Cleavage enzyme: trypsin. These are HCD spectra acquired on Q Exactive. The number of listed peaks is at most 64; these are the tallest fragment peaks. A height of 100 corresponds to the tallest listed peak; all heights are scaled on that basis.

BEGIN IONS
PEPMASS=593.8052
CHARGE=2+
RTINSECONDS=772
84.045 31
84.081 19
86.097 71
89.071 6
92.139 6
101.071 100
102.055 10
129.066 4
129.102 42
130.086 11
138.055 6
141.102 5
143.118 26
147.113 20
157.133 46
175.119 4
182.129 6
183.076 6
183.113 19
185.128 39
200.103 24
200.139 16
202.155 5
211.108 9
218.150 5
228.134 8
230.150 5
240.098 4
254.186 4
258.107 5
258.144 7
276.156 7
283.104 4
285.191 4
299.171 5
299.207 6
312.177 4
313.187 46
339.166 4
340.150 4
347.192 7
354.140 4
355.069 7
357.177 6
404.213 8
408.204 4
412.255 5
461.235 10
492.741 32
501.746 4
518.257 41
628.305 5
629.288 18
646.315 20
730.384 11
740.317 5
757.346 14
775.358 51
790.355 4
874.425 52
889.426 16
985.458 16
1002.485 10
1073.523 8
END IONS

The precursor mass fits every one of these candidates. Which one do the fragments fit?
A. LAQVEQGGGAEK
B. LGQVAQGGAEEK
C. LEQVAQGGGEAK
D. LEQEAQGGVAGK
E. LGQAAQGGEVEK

Select A (LAQVEQGGGAEK). Matched b and y fragment ions: 15 for A, 4 for B, 8 for C, 2 for D and 4 for E.

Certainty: confident, 99%
Assigned peaks:
* 84.045 = immonium E-H2O
* 84.081 = immonium K-NH3
* 86.097 = immonium L/I
* 101.071 = immonium Q
* 102.055 = immonium E
* 129.066 = internal GA
* 129.102 = y1-H2O
* 130.086 = y1-NH3
* 147.113 = y1
* 157.133 = a2
* 185.128 = b2
* 200.103 = internal AQ
* 200.139 = internal QV-CO
* 228.134 = internal QV
* 240.098 = internal EQ-H2O
* 258.107 = internal EQ
* 258.144 = y2-H2O
* 276.156 = y2
* 285.191 = a3
* 299.171 = internal AQV
* 313.187 = b3
* 339.166 = internal QVE-H2O
* 347.192 = y3
* 357.177 = internal QVE
* 404.213 = y4
* 412.255 = b4
* 461.235 = y5
* 492.741 = y10-H2O^2
* 501.746 = y10^2
* 518.257 = y6
* 628.305 = y7-H2O
* 629.288 = y7-NH3
* 646.315 = y7
* 757.346 = y8-H2O
* 775.358 = y8
* 874.425 = y9
* 985.458 = y10-NH3
* 1002.485 = y10
* 1073.523 = y11